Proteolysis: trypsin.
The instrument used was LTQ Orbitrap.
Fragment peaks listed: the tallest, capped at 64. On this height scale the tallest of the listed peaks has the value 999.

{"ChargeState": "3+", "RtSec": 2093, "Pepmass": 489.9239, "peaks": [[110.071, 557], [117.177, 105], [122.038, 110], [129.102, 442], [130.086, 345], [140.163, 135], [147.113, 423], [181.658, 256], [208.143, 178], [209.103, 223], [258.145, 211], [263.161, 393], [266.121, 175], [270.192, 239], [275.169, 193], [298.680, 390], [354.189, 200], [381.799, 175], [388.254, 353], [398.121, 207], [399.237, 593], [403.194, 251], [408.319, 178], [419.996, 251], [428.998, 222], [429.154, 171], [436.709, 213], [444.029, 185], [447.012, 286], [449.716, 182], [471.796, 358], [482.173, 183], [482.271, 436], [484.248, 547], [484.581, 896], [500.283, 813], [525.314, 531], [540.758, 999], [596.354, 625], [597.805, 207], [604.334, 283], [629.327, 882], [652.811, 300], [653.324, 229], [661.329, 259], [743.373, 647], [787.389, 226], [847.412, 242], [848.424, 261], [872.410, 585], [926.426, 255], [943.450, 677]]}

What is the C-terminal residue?
K (lysine).

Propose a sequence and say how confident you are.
{"RLETENEAHIQK": 0.99}

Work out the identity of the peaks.
540.758 -> b9^2+, 484.581 -> p-NH3^3+ isotope, 629.327 -> b5, 500.283 -> b4, 943.450 -> b8, 743.373 -> b6, 596.354 -> y5, 399.237 -> b3, 872.410 -> b7, 110.071 -> H immonium, 484.248 -> p-NH3^3+, 525.314 -> y4, 129.102 -> y1-H2O, 482.271 -> b4-H2O, 147.113 -> y1, 263.161 -> y4^2+, 298.680 -> y5^2+, 388.254 -> y3, 130.086 -> y1-NH3, 652.811 -> b11-NH3^2+, 661.329 -> b11^2+, 926.426 -> b8-NH3, 270.192 -> b2, 209.103 -> internal AH, 436.709 -> b7^2+, 258.145 -> y2-NH3, 275.169 -> y2

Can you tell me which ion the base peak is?
Ion b9^2+ is the peak at m/z 540.758: the first 9 residues (RLETENEAH), charge 2+.